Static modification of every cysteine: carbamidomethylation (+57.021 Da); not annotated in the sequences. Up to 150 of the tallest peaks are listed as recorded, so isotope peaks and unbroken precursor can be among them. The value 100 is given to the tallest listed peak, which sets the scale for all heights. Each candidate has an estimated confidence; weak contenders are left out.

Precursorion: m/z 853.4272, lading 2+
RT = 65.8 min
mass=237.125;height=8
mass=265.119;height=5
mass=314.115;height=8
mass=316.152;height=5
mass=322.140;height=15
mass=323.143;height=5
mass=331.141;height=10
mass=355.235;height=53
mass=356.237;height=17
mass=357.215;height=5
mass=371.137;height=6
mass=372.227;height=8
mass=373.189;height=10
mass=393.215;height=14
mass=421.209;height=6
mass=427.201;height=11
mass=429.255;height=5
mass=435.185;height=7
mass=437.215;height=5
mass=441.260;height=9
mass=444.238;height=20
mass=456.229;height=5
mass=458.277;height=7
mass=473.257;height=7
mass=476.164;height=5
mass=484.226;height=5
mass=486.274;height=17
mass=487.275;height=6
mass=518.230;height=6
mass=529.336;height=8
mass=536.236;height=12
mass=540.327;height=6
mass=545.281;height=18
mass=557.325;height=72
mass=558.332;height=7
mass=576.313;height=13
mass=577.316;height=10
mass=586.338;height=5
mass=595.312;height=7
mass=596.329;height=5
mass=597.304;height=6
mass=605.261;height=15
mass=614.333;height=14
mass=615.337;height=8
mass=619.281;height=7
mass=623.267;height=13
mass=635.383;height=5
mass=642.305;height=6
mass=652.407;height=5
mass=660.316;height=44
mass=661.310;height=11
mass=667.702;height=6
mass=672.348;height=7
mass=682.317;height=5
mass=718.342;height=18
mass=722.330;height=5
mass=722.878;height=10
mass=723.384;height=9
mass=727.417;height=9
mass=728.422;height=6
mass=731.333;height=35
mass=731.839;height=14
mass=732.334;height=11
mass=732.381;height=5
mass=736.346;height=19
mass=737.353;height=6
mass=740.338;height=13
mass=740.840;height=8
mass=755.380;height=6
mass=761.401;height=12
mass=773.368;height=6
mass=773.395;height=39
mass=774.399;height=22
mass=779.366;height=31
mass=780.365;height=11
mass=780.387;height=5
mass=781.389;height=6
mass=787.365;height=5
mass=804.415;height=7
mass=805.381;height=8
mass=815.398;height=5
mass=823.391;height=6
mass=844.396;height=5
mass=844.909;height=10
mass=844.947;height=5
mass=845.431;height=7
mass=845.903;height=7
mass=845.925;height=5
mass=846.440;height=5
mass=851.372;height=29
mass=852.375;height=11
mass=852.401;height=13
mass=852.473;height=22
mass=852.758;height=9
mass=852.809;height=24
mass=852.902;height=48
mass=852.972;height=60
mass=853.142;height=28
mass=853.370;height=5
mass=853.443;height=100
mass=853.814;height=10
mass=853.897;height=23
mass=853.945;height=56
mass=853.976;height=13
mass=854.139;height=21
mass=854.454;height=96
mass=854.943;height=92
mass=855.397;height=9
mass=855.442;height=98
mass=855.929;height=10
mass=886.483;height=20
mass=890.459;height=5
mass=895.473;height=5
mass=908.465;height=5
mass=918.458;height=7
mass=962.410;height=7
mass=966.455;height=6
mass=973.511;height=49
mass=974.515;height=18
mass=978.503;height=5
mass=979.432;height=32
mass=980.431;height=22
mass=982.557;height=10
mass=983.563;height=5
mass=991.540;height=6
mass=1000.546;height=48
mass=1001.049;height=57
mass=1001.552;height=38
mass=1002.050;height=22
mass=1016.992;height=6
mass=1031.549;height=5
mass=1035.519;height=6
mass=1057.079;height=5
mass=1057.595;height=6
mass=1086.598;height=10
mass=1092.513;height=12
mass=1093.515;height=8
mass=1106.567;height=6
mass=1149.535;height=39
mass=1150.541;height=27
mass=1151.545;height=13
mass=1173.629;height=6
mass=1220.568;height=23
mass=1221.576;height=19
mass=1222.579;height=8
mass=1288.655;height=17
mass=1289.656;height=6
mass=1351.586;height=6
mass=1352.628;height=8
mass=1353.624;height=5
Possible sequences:
* LLQMAGIQDCWTAAK, 99%
Mods: only the fixed ones
Theoretical neutral mass: 1704.8327 Da
Precursor error: +4.2 ppm
Intensity explained: 23%
Bond coverage: 9 of 14
Observed mass: 1704.840 Da
Identified fragments:
331.141 → internal QMA
355.235 → b3
356.237 → b3 iso1
372.227 → y4-H2O
373.189 → internal LQM
458.277 → a4
486.274 → b4
487.275 → b4 iso1
576.313 → y5
577.316 → y5 iso1
586.338 → a6
597.304 → b6-NH3
614.333 → b6
615.337 → b6 iso1
727.417 → b7
728.422 → b7 iso1
731.333 → y13-H2O++
731.839 → y13-H2O++ iso1
736.346 → y6
737.353 → y6 iso1
740.338 → y13++
740.840 → y13++ iso1
844.909 → prec-NH3++
851.372 → y7
852.375 → y7 iso1
962.410 → y8-NH3
979.432 → y8
980.431 → y8 iso1
1092.513 → y9
1093.515 → y9 iso1
1149.535 → y10
1150.541 → y10 iso1
1151.545 → y10 iso2
1220.568 → y11
1221.576 → y11 iso1
1222.579 → y11 iso2

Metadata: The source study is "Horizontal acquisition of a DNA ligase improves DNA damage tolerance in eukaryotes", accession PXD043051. Sample organism: Adineta vaga. Sample conditions: material: whole animal soluble protein extract. Protein cleavage by trypsin. Measurements were performed with timsTOF Pro as the instrument.